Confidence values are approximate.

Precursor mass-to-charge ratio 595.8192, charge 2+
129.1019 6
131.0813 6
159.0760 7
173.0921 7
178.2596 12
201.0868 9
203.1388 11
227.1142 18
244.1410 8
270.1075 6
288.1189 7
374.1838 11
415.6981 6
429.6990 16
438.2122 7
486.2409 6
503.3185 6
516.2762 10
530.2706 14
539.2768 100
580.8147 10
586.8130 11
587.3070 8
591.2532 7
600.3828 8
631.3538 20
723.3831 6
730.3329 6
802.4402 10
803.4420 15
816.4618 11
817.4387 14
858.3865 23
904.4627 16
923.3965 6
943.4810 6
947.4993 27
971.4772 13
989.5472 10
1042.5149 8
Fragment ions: y2 203.14 | b2-NH3 227.11 | b2 244.14 | b6(2+) 374.18 | b7-NH3(2+) 429.70 | b7(2+) 438.21 | b8-NH3(2+) 486.24 | b9(2+) 530.27 | p-H2O(2+) 586.81 | p-NH3(2+) 587.31 | b5 591.25 | y5 600.38 | b6-NH3 730.33 | y7 816.46 | b7-NH3 858.39 | y8 947.50 | b8-NH3 971.48 | b9-NH3 1042.51
Sequence: SRMSERQLAL (0.99)
Formula: C48H87N17O16S
Calculated mass: 1189.6237 Da
Mass error: +0.1 ppm
Bonds covered: 7 of 9
Precursor neutral mass: 1189.624 Da
Order not shown by the fragments: S1-R2, S4-E5

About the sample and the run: This one is from Homo sapiens. Recorded for this sample: clinical group: acute myeloid leukemia; extract: HLA-bound peptides (immunoprecipitation). Protease: none. For these spectra the fragmentation method was HCD.